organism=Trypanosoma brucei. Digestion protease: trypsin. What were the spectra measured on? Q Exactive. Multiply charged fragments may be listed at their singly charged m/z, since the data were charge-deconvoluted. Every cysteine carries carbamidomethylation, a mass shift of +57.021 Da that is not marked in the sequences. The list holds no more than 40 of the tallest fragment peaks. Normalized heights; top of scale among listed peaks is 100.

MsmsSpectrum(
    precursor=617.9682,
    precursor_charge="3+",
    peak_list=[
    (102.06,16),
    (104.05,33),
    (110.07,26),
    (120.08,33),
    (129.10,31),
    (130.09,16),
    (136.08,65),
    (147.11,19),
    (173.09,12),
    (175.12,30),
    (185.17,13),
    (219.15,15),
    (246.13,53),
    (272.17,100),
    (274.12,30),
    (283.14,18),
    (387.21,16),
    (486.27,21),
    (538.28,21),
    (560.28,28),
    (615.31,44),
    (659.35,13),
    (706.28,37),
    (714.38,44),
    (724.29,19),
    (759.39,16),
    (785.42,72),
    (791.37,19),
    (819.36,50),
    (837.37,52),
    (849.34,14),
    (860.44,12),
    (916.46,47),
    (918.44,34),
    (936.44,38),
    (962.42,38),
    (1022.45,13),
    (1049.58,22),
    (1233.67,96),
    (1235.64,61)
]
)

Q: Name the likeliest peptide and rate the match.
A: EAAEHEGIVMAVEHTTK
Confidence: 0.99

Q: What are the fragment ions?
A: 785.42 = y7; 837.37 = b8; 819.36 = b8-18; 916.46 = y8; 714.38 = y6; 615.31 = y5; 936.44 = b9; 706.28 = b7-18; 918.44 = b9-18; 104.05 = immonium M; 129.10 = y1-18; 110.07 = immonium H; 486.27 = y4; 147.11 = y1; 724.29 = b7; 130.09 = y1-17; 102.06 = a1; 173.09 = a2

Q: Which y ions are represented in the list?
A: y1, y4, y5, y6, y7 and y8.

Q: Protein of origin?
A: Adenosine kinase (Tb06.4M18.780, Q584S0), residues 101 to 117; number of other genes with the same peptide: 1.

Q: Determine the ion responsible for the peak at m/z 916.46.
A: m/z 916.46 is due to y8, that is, the last 8 residues (MAVEHTTK), charge 1+.